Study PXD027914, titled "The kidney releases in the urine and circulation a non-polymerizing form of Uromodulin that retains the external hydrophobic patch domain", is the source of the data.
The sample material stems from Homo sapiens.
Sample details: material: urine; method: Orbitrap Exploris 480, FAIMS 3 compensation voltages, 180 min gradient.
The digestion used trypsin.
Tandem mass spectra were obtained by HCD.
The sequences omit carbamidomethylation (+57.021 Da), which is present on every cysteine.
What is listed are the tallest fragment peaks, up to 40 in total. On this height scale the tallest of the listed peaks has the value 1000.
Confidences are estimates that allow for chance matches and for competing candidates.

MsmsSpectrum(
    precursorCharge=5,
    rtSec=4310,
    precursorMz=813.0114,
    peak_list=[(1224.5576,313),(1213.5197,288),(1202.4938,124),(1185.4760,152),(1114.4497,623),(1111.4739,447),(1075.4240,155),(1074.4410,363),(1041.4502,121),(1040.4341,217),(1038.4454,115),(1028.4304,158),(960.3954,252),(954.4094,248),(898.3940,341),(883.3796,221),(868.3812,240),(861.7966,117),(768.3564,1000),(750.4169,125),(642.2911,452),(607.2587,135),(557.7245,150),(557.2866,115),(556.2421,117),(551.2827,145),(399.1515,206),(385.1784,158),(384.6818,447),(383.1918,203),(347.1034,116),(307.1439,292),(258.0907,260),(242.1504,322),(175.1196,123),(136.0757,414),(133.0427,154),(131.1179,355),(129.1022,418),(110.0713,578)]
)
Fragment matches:
307.1439 → y2
557.2866 → y4
960.3954 → y8
1074.4410 → y9
1202.4938 → y10
868.3812 → y14(2+)
1038.4454 → y18(2+)
242.1504 → b2
861.7966 → b25(3+)
129.1022 → y1-H2O
1185.4760 → y10-NH3
347.1034 → internal GCE
110.0713 → imm(H)
133.0427 → imm(C(cam))
136.0757 → imm(Y)
Leading candidate: LQGSMLKPSSLVVVHPLAKPGADPCLYQNGGCEHICK
Chance of being right: 90%
Modified residues: only the fixed ones
Calculated mass: 4060.0155 Da
Mass error: +1.3 ppm
Intensity explained: 35%
Bonds covered: 9 of 36
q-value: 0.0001
From protein: Pro-epidermal growth factor (EGF, P01133)
Residues: 721-757
Observed mass: 4060.021 Da